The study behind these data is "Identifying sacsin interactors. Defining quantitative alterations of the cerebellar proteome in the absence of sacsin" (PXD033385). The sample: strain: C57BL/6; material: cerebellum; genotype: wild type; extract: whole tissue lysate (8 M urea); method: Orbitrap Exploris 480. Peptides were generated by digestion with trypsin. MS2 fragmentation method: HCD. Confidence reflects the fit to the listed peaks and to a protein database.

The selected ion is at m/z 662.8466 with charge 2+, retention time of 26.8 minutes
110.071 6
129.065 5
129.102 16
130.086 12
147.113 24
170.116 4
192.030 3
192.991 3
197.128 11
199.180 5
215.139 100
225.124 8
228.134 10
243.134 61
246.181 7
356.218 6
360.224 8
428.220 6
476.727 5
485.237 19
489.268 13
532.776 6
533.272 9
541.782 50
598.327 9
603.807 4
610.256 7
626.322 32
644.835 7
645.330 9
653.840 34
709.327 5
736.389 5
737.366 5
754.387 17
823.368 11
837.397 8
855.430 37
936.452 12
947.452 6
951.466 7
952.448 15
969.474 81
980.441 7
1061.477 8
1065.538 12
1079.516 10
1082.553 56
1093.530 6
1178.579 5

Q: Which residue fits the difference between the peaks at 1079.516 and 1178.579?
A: The peaks are 99.063 apart, matching valine (V) with residue mass 99.068.

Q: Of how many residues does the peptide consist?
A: A total of 11 residues.

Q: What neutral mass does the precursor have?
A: A neutral mass of 1323.679 Da follows from (m/z − 1.00728) × 2.

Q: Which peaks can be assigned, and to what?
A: imm H (110.071) | y1-H2O (129.102) | y1-NH3 (130.086) | y1 (147.113) | a2 (215.139) | b2-H2O (225.124) | int(IN) (228.134) | b2 (243.134) | y2 (246.181) | b3 (356.218) | y3 (360.224) | y7++ (428.220) | y8-NH3++ (476.727) | y8++ (485.237) | y4 (489.268) | y9-H2O++ (532.776) | y9-NH3++ (533.272) | y9++ (541.782) | y10++ (598.327) | y5 (626.322) | p-H2O++ (653.840) | y6 (754.387) | y7 (855.430) | b8-H2O (947.452) | y8-H2O (951.466) | y8-NH3 (952.448) | y8 (969.474) | y9-NH3 (1065.538) | b9 (1079.516) | y9 (1082.553) | b10 (1178.579)

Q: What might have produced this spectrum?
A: EIINTQHENVK [99%]

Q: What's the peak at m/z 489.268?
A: The ion y4 gives the peak at m/z 489.268; it corresponds to the last 4 residues (ENVK), charge 1+.

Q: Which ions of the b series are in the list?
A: b2, b3, b9 and b10.